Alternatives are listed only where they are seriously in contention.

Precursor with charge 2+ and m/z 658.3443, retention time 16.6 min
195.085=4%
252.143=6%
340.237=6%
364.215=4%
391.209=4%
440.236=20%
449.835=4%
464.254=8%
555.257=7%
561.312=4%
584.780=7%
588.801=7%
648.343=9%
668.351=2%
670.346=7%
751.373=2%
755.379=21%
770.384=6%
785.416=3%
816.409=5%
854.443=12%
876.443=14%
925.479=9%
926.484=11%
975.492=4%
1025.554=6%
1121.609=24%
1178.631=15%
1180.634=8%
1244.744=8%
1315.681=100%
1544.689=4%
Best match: HGPVAVSIDAGHR
ID confidence: 0.99
Modified residues: none
Chemical formula: C56H90N20O17
Backbone bonds with an ion: 8 of 12
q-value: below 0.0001
Order not shown by the fragments: P3-V4, A10-R13
Matched peaks: b2 (195.085) | b4 (391.209) | y4 (440.236) | y5 (555.257) | b6 (561.312) | b7 (648.343) | y6 (668.351) | y7 (755.379) | y8 (854.443) | b9 (876.443) | y9 (925.479) | y11 (1121.609) | y12 (1178.631) | prec (1315.681)

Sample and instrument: Peptides were generated by digestion with trypsin. Instrument of acquisition: timsTOF Pro.